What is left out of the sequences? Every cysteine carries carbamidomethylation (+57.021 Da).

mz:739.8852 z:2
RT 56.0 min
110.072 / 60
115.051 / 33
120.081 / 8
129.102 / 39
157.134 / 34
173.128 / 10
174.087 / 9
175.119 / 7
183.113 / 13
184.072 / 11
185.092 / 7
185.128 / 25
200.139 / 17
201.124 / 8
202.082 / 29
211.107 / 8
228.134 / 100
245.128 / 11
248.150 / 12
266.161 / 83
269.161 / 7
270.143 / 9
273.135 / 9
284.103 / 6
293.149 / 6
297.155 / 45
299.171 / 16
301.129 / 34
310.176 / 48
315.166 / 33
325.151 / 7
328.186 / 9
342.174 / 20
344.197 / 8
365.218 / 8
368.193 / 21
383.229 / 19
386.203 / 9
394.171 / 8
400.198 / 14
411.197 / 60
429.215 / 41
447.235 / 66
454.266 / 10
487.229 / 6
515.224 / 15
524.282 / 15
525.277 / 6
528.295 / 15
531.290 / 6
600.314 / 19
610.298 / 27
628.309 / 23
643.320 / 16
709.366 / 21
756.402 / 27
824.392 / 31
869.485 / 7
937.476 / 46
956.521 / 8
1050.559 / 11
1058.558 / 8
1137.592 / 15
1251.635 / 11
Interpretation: [Carbamyl]-ALNSIIDVYHKY (prob. 0.99)
Chemical formula: C68H103N17O20
Calculated monoisotopic mass: 1477.7565 Da
Mass error: -0.5 ppm
Organism: Homo sapiens
Observed mass: 1477.756 Da
Stretches of unproven order: K11-Y12
Assignments:
228.134: b2
266.161: int HK
447.235: y3
110.072: immonium H
411.197: b4-H2O
310.176: y2
937.476: y7
297.155: int LNS-H2O
301.129: int YH
315.166: int LNS
115.051: b1
824.392: y6
202.082: int NS
610.298: y4
709.366: y5
342.174: b3
200.139: a2
515.224: int DVYH
528.295: int VYHK
1137.592: y9
524.282: b5-H2O
400.198: int VYH
183.113: int SI-H2O
1251.635: y10
1050.559: y8
184.072: int NS-H2O
173.128: int SI-CO
174.087: int NS-CO
273.135: int YH-CO
328.186: int IDV
201.124: int SI
325.151: b3-NH3
293.149: y2-NH3

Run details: Species sampled: Homo sapiens. Recorded for this sample: material: lung tissue; clinical group: lung squamous cell carcinoma tumor; method: label-free LC-MS/MS, Q Exactive, basic reversed-phase fractionation; fraction: bRPLC fraction 06. For these spectra the fragmentation method was HCD.